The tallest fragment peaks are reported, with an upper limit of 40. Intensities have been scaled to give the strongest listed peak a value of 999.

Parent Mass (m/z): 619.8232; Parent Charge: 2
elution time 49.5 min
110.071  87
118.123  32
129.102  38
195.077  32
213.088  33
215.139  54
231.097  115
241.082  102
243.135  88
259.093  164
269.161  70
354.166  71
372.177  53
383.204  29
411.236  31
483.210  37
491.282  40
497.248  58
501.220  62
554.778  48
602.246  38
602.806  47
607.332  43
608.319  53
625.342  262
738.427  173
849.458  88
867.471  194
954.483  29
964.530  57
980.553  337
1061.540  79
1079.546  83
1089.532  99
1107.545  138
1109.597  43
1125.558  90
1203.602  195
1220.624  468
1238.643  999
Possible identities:
- EELEIKNNHL (99%)
Molecular formula: C53H87N15O19 | Monoisotopic mass: 1237.6303 Da | Share of listed intensity explained: 73% | Bond coverage: 9 of 9 | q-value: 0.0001 | Protein: RalA-binding protein 1 (RALBP1, Q15311) | Location: 564-573 | Measured neutral mass: 1237.632 Da | Residues whose order the peaks leave open: none
Fragment annotation:
y2 269.161
y3 383.204
y4 497.248
y5 625.342
y6 738.427
y7 867.471
y8 980.553
y9 1109.597
b2 259.093
b3 372.177
b4 501.220
b9 1107.545
y5-NH3 608.319
y7-H2O 849.458
b2-H2O 241.082
b3-H2O 354.166
b4-H2O 483.210
b9-H2O 1089.532
a2 231.097
a9 1079.546
prec 1238.643
int. EL-CO 215.139
int. EL 243.135
imm. H 110.071

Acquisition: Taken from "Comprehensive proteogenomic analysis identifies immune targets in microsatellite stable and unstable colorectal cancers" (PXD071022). Taxonomy: Homo sapiens. Sample details: material: primary tumor tissue (sigmoid colon); clinical group: colon adenocarcinoma; extract: HLA class I peptides (W6/32 immunoprecipitation). The analysis was done without digesting the sample with a protease. Acquisition instrument: Orbitrap Ascend.